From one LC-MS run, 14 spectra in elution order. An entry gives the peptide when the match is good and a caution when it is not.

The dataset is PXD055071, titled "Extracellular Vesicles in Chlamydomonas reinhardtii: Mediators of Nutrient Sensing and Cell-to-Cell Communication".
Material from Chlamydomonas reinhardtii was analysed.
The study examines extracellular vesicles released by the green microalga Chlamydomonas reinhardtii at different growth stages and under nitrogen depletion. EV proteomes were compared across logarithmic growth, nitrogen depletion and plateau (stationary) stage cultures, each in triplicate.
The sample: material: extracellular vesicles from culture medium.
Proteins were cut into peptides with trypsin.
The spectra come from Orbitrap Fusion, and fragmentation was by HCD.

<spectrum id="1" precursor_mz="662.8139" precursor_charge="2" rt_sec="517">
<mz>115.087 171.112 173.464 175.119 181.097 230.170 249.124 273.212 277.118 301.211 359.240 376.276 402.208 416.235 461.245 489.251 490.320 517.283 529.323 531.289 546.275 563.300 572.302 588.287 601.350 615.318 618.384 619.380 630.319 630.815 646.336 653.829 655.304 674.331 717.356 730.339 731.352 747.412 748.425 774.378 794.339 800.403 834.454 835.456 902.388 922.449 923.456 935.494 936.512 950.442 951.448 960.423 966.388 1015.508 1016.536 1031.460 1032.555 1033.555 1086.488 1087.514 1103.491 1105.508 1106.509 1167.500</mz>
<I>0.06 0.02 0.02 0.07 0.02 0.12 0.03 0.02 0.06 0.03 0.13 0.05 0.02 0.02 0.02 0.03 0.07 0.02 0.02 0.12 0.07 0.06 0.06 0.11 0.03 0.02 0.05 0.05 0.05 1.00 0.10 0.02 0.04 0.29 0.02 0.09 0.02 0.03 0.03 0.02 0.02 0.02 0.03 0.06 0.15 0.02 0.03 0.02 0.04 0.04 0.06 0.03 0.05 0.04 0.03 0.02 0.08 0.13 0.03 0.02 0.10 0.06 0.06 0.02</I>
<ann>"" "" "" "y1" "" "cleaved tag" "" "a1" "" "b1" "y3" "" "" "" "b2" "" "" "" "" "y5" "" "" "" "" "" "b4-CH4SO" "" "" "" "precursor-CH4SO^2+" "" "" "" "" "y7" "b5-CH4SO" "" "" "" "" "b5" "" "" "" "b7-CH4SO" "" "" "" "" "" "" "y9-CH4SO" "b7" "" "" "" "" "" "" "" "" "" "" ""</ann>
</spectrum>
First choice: (tmt)-AC(cam)M(ox)AN(deam)GDLAR
Probability correct: 0.65
Other contenders: another sequence or form (0.35)

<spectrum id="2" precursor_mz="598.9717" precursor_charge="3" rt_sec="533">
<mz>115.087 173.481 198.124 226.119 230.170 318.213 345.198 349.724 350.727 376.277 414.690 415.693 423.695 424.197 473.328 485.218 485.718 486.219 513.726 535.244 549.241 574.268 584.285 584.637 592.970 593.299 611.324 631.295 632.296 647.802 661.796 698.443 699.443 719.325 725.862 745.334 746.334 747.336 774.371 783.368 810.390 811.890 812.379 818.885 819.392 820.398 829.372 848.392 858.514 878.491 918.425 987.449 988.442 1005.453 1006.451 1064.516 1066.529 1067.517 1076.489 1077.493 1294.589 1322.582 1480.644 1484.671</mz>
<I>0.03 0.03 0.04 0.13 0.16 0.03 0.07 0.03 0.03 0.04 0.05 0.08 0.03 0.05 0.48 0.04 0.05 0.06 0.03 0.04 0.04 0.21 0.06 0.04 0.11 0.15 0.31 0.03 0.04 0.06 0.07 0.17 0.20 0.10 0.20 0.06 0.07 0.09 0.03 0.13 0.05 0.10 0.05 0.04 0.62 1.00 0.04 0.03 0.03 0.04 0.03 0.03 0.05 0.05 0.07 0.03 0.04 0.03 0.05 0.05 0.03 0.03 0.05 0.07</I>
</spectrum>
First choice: no confident match

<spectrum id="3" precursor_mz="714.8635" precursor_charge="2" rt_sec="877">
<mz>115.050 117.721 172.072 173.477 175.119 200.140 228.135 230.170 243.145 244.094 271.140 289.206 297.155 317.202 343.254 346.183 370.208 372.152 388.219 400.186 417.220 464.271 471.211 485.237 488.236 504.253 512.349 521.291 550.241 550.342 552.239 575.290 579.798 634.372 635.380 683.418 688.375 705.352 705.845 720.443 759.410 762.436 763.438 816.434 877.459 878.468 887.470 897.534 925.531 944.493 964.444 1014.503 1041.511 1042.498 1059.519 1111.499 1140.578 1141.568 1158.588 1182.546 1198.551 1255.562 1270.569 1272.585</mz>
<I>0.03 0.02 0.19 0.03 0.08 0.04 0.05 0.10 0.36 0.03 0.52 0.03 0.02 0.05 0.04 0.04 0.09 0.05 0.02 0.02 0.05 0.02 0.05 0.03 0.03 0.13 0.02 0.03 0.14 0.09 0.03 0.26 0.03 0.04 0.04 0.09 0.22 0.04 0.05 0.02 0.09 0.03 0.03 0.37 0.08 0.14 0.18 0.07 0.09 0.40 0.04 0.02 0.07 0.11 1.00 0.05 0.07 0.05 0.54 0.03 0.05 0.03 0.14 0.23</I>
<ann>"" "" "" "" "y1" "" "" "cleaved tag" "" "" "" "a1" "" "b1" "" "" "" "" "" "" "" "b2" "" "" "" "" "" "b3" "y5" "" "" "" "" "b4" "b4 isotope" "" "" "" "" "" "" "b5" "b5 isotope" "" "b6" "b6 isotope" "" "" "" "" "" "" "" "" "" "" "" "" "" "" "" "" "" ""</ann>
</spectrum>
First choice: (tmt)-SFGLQDC(cam)GSAR isolated at M+2
Probability correct: 0.60
Other contenders: another sequence or form (0.40)

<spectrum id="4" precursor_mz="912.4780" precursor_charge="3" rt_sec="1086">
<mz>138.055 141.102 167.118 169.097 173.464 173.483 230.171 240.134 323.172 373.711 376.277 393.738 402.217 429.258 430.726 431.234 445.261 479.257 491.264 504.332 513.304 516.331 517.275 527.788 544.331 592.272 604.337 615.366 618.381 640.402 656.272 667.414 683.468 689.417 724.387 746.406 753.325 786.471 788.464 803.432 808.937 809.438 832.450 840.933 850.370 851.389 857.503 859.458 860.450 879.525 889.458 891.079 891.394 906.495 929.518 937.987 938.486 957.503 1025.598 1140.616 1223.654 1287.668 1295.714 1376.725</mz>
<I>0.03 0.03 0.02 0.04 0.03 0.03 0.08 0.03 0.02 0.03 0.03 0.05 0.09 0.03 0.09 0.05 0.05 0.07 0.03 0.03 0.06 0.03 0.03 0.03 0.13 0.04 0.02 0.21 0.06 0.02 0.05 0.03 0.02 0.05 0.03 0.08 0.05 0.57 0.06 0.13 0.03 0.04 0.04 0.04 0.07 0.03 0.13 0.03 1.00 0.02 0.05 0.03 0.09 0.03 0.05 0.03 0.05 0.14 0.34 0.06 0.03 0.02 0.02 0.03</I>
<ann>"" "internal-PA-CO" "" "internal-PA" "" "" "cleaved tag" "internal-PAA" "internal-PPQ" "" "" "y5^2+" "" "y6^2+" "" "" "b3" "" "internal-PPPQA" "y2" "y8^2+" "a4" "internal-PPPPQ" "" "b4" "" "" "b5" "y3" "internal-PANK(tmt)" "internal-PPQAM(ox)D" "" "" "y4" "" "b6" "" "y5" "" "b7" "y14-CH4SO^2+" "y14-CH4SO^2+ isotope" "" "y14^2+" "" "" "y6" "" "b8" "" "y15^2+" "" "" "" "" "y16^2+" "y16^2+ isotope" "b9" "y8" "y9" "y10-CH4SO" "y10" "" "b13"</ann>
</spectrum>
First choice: (tmt)-GSAVAMGGPPPPQAM(ox)DPAAPANK(tmt)Q isolated at M+1
Probability correct: 0.99
Matched intensity: 76%

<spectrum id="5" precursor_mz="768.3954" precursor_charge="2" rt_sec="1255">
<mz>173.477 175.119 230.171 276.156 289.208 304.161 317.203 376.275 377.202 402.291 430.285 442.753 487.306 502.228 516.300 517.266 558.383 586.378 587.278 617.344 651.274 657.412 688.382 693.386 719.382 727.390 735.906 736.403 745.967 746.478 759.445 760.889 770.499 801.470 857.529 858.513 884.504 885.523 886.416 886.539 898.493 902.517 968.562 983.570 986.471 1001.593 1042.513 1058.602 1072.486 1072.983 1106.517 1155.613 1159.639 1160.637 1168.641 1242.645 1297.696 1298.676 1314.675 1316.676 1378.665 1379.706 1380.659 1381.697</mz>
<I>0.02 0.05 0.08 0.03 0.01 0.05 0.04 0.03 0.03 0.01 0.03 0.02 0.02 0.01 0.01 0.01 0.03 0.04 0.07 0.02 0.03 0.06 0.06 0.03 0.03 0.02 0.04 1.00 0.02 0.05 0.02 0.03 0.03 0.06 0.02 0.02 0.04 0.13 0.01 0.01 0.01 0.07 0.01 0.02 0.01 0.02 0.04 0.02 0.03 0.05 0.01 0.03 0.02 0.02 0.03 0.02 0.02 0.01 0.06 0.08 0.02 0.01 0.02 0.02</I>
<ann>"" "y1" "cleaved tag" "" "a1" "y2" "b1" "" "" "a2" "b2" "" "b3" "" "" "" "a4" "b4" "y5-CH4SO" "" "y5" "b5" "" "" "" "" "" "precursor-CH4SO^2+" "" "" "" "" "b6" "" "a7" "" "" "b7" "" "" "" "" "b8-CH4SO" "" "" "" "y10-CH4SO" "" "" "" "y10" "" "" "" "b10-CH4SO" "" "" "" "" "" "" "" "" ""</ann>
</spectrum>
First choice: (tmt)-SLGVALDM(ox)AEER
Probability correct: 0.90
Matched intensity: 60%

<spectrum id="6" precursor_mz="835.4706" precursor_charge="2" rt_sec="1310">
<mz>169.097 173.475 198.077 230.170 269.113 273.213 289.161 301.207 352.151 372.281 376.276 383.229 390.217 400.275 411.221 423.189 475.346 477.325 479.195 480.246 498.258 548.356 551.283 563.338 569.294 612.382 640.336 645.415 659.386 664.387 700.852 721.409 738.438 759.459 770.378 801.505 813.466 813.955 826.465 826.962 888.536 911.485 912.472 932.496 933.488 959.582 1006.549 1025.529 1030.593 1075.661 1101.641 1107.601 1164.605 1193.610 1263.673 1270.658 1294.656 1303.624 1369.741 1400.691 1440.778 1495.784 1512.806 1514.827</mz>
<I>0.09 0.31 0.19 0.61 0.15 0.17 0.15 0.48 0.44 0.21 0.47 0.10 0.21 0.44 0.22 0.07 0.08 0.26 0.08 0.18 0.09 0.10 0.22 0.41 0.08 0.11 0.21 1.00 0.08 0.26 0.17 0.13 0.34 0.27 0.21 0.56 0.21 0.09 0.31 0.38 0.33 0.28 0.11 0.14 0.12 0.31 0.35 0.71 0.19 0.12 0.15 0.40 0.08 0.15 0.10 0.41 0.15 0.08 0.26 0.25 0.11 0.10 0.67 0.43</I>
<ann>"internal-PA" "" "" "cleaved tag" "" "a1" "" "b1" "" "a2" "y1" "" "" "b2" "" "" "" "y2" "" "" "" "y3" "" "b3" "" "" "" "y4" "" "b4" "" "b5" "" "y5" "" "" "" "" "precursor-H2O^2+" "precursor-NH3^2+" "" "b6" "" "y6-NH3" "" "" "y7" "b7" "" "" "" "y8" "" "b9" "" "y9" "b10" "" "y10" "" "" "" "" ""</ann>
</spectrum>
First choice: (tmt)-AVYTGW(kyn)NPATK(tmt)
Probability correct: 0.90
Matched intensity: 52%; Source protein: Hydroxyproline-rich cell wall protein (CHLRE_16g693500v5, A0A2K3CSG2)

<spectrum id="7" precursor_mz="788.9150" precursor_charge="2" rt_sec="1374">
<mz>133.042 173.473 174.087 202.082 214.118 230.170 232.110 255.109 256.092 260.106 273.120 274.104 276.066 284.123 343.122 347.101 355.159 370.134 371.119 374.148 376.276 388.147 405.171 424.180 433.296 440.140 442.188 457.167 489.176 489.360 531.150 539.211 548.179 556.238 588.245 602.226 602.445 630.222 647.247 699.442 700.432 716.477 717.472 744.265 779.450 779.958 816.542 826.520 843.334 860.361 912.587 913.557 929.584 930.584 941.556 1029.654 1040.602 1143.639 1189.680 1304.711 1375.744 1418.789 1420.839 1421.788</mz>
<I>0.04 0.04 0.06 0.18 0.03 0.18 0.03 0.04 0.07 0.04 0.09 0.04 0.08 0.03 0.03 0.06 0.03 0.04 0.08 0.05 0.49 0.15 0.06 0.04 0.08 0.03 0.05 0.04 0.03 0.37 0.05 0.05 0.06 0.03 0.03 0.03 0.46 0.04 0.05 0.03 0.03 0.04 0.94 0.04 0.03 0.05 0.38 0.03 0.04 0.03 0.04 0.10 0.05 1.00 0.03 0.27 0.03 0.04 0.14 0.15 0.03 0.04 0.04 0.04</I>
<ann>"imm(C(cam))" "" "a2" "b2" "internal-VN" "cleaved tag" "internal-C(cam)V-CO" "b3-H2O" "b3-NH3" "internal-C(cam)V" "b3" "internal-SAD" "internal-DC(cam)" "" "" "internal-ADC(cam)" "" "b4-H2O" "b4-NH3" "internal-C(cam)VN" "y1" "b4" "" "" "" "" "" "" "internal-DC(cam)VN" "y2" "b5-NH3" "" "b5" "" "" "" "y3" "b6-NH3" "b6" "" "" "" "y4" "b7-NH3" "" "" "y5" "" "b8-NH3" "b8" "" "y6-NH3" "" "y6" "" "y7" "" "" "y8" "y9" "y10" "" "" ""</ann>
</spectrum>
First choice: NSADC(cam)VNVDLLK(tmt)
Probability correct: 0.99
Matched intensity: 85%; Source protein: Flagellar associated protein (CHLRE_02g081050v5, A0A2K3E0J7)

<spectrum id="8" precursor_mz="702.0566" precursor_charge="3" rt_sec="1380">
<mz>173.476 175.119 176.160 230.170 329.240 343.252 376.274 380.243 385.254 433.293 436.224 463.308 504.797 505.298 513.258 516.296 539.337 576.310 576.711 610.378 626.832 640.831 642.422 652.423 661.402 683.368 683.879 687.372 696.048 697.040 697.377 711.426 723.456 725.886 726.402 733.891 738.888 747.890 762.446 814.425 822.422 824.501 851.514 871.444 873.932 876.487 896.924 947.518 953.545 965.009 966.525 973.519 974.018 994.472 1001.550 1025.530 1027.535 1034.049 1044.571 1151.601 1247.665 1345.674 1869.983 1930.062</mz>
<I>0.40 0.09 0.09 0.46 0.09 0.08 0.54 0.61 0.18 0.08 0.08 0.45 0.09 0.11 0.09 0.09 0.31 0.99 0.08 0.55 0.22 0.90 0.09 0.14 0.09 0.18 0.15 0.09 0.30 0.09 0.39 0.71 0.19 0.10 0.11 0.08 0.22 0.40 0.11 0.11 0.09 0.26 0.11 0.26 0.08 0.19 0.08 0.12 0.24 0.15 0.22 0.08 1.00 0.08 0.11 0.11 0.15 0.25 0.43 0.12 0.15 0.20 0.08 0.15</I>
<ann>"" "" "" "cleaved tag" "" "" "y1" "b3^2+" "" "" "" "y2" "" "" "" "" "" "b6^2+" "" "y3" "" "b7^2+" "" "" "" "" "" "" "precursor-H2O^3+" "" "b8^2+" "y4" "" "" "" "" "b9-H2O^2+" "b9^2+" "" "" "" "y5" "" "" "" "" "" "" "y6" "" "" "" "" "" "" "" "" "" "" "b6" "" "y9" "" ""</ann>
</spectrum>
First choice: (tmt)-K(tmt)GDSW(kyn)DELTFSK(tmt)
Probability correct: 0.85
Other contenders: another sequence or form (0.15)
Matched intensity: 49%; Source protein: Pherophorin domain-containing protein (CHLRE_09g396100v5, A0A2K3DD77)

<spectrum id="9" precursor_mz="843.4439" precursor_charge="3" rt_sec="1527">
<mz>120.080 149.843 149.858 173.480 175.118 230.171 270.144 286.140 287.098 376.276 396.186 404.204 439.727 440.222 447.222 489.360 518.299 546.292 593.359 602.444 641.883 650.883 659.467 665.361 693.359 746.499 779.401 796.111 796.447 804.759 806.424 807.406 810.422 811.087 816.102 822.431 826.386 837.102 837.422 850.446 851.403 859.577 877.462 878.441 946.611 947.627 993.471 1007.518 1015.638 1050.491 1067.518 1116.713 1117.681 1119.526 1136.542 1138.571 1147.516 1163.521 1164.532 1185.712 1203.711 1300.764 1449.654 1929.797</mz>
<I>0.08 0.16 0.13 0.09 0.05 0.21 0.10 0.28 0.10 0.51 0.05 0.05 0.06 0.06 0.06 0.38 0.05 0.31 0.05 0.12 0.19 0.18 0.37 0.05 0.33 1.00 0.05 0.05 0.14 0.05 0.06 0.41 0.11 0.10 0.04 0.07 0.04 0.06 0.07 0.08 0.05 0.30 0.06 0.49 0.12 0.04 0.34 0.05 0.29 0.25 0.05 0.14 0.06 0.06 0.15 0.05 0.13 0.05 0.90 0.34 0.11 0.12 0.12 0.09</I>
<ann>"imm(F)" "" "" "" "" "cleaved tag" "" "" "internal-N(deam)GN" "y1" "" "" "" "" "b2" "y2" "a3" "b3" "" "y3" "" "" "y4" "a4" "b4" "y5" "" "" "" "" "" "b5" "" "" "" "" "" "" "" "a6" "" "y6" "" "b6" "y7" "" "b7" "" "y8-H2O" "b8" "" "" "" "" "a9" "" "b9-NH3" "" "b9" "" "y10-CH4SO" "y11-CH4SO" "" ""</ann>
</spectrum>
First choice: (tmt)-GC(cam)VFNAN(deam)GNPSM(ox)SSISGLIK(tmt)
Probability correct: 0.90
Matched intensity: 68%; Source protein: YHYH domain-containing protein (CHLRE_10g437000v5, A0A2K3DA91)

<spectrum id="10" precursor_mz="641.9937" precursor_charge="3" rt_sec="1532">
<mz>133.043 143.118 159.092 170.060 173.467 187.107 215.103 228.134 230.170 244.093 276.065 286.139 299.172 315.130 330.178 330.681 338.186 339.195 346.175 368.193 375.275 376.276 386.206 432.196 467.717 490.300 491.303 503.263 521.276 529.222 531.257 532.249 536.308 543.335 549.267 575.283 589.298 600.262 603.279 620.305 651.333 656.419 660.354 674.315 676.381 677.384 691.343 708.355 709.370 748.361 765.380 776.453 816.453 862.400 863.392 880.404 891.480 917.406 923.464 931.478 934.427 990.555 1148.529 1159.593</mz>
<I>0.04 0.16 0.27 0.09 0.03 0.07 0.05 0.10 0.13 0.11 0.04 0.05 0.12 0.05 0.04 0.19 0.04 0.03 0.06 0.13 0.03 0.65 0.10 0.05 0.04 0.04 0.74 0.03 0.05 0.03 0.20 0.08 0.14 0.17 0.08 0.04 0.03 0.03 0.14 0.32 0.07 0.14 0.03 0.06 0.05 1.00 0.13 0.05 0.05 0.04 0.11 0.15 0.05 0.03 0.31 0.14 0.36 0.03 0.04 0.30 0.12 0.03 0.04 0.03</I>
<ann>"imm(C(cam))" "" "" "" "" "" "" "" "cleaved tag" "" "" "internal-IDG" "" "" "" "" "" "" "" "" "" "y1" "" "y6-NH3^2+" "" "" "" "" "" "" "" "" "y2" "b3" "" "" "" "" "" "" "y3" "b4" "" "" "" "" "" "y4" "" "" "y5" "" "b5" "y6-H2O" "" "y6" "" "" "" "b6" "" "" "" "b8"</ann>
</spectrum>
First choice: (tmt)-LAELC(cam)DIDGGN(deam)C(cam)K(tmt)
Probability correct: 0.99
Matched intensity: 26%; Source protein: Pherophorin domain-containing protein (CHLRE_10g451752v5, A0A2K3DB82)

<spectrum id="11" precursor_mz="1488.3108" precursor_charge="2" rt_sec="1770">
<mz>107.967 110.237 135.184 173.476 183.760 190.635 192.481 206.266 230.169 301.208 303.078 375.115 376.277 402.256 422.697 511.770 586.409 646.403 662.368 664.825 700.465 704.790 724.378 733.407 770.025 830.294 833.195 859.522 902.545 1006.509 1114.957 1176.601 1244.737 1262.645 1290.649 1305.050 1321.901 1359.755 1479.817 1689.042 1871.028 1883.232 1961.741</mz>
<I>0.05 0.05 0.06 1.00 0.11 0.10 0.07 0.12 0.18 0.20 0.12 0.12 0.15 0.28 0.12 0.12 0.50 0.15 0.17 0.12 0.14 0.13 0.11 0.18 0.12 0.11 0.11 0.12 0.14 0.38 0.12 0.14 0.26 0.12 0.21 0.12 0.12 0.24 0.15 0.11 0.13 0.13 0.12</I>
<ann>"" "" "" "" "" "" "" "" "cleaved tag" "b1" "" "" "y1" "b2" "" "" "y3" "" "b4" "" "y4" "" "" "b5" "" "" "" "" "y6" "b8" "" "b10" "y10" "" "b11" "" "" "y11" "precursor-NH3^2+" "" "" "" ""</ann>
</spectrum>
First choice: (tmt)-ATPYAGTDAVNIAAAN(deam)SLAATTNPLK(tmt)
Probability correct: 0.90
Matched intensity: 45%

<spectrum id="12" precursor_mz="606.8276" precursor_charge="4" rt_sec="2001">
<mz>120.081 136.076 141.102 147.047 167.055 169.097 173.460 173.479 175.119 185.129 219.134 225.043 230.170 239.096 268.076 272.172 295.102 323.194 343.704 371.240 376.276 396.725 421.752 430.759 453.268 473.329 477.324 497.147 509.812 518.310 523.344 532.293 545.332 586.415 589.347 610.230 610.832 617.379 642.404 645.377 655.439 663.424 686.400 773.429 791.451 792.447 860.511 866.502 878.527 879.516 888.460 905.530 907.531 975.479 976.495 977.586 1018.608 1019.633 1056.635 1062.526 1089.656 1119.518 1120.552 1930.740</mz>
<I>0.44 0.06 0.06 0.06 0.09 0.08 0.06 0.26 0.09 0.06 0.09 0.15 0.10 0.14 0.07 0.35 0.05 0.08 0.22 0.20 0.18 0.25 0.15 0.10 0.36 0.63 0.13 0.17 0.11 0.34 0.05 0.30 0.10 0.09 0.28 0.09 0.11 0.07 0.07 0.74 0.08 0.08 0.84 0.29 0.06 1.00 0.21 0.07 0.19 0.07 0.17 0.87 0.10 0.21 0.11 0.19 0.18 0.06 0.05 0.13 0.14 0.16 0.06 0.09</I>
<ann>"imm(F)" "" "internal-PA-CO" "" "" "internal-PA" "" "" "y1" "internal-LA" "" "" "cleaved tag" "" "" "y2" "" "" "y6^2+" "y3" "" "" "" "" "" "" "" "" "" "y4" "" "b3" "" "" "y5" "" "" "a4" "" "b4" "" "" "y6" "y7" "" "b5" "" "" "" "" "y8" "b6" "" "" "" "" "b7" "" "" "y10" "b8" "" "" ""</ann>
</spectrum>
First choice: (tmt)-SSQLFLLAAGSGSSDSPAFVPR isolated at M+1
Probability correct: 0.99
Matched intensity: 56%

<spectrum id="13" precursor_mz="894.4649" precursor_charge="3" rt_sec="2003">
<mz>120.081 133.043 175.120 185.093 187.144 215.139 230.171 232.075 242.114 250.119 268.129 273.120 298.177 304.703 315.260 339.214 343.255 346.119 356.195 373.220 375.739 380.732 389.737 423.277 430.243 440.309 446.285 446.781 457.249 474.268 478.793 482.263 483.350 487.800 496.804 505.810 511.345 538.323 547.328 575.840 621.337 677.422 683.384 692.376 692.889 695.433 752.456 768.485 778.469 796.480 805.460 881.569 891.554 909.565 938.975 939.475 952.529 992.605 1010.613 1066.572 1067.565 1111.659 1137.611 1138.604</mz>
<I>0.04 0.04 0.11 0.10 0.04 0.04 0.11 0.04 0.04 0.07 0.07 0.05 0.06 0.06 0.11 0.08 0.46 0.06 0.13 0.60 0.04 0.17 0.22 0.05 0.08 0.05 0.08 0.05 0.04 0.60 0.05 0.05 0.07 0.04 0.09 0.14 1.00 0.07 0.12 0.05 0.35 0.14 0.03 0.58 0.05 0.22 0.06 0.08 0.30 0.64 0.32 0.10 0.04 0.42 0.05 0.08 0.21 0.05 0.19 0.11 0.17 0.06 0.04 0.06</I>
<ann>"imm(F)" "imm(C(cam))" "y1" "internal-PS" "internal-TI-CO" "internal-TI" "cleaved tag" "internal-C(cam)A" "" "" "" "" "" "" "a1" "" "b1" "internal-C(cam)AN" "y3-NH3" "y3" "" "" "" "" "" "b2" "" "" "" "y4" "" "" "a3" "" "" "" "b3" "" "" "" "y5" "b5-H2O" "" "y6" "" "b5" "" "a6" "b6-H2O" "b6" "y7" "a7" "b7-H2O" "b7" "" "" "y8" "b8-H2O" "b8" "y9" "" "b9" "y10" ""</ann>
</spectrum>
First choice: (tmt)-LPAPSTITTGN(deam)TC(cam)ANFLAFTPTR
Probability correct: 0.75
Other contenders: (tmt)-LPAPSTITTGNTC(cam)AN(deam)FLAFTPTR (0.15)

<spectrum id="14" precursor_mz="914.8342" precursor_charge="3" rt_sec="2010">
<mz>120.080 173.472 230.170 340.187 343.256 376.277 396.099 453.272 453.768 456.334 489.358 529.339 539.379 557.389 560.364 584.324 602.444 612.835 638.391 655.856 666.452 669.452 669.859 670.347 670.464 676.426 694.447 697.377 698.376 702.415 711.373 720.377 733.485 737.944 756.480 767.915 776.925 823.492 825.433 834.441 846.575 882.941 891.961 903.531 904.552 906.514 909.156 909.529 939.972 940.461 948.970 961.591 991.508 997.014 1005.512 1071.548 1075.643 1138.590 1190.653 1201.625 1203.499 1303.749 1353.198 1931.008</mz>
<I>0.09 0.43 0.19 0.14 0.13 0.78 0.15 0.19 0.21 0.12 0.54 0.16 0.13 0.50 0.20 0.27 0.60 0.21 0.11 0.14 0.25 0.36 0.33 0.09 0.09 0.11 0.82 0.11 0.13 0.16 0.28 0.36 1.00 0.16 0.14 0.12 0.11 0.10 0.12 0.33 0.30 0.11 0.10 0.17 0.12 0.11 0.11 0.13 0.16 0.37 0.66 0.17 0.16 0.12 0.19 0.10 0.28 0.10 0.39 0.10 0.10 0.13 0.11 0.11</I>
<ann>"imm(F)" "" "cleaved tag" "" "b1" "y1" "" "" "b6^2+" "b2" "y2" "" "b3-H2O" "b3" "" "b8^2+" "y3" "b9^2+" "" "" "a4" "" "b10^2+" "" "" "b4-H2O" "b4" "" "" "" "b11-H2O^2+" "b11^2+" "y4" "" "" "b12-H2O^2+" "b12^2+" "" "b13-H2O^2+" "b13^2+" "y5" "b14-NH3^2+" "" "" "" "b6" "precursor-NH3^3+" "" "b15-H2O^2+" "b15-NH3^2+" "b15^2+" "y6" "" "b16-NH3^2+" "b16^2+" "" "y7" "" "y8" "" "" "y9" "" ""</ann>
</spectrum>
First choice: (tmt)-IITHPN(deam)FNGNTLDNDIMLIK(tmt)
Probability correct: 0.60
Other contenders: (tmt)-IITHPNFN(deam)GNTLDNDIMLIK(tmt) (0.35)
The peaks do not settle the modification site.
Source protein: Trypsin (P00761)